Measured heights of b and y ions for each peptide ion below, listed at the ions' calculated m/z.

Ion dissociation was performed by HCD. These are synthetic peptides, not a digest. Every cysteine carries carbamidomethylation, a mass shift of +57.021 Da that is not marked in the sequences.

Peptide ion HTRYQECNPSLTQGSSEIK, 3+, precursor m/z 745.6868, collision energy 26
545.23;100 (b(8)++)
849.43;78 (y(8))
573.80;67 (y(11)++)
1146.60;67 (y(11))
637.27;56 (b(10)++)
962.52;44 (y(9))
1089.45;44 (b(8))
620.33;33 (y(6))
693.81;33 (b(11)++)
147.11;22 (y(1))
260.20;22 (y(2))
488.21;22 (b(7)++)
744.34;22 (b(12)++)
748.38;22 (y(7))
988.43;22 (b(17)++)
1049.55;22 (y(10))
593.76;11 (b(9)++)

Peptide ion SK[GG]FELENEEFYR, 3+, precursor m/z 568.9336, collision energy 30
614.29;100 (y(4))
485.25;95 (y(3))
857.38;64 (y(6))
338.18;46 (y(2))
743.34;44 (y(5))
719.37;42 (b(5))
606.29;41 (b(4))
175.12;26 (y(1))
848.41;24 (b(6))
330.18;23 (b(2))
477.25;16 (b(3))
243.13;13 (y(3)++)
986.42;13 (y(7))
962.46;11 (b(7))
1099.51;6 (y(8))
429.19;3 (y(6)++)
1091.50;3 (b(8))
303.65;2 (b(4)++)
372.17;2 (y(5)++)
424.71;2 (b(6)++)
546.25;2 (b(8)++)

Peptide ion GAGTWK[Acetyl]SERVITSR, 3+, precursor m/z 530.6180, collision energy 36
652.36;100 (y(10)++)
731.39;90 (y(12)++)
559.32;80 (y(9)++)
474.27;35 (y(8)++)
702.88;20 (y(11)++)
129.07;15 (b(2))
175.12;9 (y(1))
366.23;8 (y(6)++)
363.20;6 (y(3))
476.28;6 (y(4))
575.35;6 (y(5))
186.09;5 (b(3))
430.75;4 (y(7)++)
262.15;2 (y(2))
287.14;2 (b(4))

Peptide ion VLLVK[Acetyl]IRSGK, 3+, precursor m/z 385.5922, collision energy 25
471.81;100 (y(8)++)
415.27;35 (y(7)++)
528.35;33 (y(9)++)
730.46;27 (y(6))
213.16;19 (b(2))
365.73;15 (y(6)++)
560.35;13 (y(5))
829.53;10 (y(7))
447.27;4 (y(4))
147.11;1 (y(1))
291.17;1 (y(3))
326.24;1 (b(3))

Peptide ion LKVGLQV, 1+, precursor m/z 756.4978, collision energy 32
511.36;100 (b(5))
242.19;82 (b(2))
515.32;80 (y(5))
341.25;77 (b(3))
639.42;74 (b(6))
246.14;73 (y(2))
398.28;64 (b(4))
643.41;47 (y(6))
416.25;23 (y(4))
359.23;16 (y(3))

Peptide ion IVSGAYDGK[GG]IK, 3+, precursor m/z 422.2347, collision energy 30
674.38;100 (y(5))
837.45;32 (y(6))
559.36;24 (y(4))
213.16;19 (b(2))
147.11;13 (y(1))
260.20;12 (y(2))
419.23;12 (y(6)++)
502.33;11 (y(3))
908.48;7 (y(7))
965.51;7 (y(8))
428.25;6 (b(5))
1052.54;4 (y(9))
483.26;3 (y(8)++)
337.70;2 (y(5)++)
454.75;2 (y(7)++)
251.67;1 (y(3)++)
357.21;1 (b(4))
526.77;1 (y(9)++)

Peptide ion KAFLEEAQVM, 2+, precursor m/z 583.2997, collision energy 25
917.47;100 (b(8))
150.06;48 (y(1))
249.13;42 (y(2))
1016.54;40 (b(9))
459.24;26 (b(8)++)
789.41;16 (b(7))
508.77;12 (b(9)++)
718.38;12 (b(6))
395.21;9 (b(7)++)
460.29;7 (b(4))
589.33;7 (b(5))
347.21;3 (b(3))
200.14;2 (b(2))
359.69;2 (b(6)++)
377.19;2 (y(3))
577.27;1 (y(5))

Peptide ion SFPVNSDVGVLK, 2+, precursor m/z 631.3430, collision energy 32
514.29;100 (y(10)++)
831.46;86 (y(8))
1027.58;41 (y(10))
930.53;29 (y(9))
515.36;16 (y(5))
717.41;16 (y(7))
235.11;12 (b(2))
260.20;11 (y(2))
416.29;11 (y(4))
147.11;9 (y(1))
630.38;6 (y(6))
332.16;4 (b(3))
587.83;3 (y(11)++)
359.27;2 (y(3))